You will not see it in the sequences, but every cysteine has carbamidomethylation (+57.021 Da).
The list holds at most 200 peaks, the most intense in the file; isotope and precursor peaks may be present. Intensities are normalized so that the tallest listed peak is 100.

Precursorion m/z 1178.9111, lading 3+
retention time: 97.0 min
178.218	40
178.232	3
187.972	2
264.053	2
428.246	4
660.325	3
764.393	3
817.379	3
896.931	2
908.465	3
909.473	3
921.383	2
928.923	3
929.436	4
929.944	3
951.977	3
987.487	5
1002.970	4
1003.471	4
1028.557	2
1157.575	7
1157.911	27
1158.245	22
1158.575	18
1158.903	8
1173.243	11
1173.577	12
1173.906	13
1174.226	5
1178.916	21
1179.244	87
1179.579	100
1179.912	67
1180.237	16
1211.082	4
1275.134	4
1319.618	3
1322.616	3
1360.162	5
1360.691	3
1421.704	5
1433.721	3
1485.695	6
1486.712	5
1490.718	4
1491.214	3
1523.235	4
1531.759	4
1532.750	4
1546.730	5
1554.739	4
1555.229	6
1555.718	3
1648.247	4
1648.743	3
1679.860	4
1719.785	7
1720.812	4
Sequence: KLADQCTGLQGFLVFHSFGGGTGSGFTSLLM(+15.99)ER
Match probability: 90%
Modified residues: oxidation on M31
Calculated monoisotopic mass: 3533.7072 Da
Precursor mass error: +1.2 ppm
Explained intensity: 27%
Bond coverage: 10 of 32
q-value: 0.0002
Stretches of unproven order: K1-D4, Q5-T7, G8-L9, Q10-F12, L13-V14, G19-T27, S28-R33
What each peak is: 764.39: y6 | 1485.70: y15 | 1719.79: y17 | 928.92: y18^2 | 428.25: b4 | 817.38: b7 | 987.49: b9 | 1319.62: b12 | 660.33: b12^2 | 1531.76: b14 | 908.47: b16^2 | 951.98: b17^2 | 896.93: y18-CH4SO^2 | 1322.62: y25-NH3^2 | 1157.58: parent-CH4SO^3 | 1173.24: parent-NH3^3 | 1157.91: parent-CH4SO^3 isotope | 1158.25: parent-CH4SO^3 2nd isotope | 1158.58: parent-CH4SO^3 3rd isotope | 1173.58: parent-NH3^3 isotope | 1173.91: parent-NH3^3 2nd isotope | 1532.75: b14 isotope

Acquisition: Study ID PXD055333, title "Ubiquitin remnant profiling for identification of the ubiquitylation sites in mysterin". Sample origin: Homo sapiens. The sample: strain: HEK293T; material: cells; genotype: mysterin RING finger mutant (H4014N) overexpression; extract: K-ε-GG ubiquitin remnant peptide enrichment. For digestion, trypsin was used. Instrument: Orbitrap Fusion Lumos, HCD.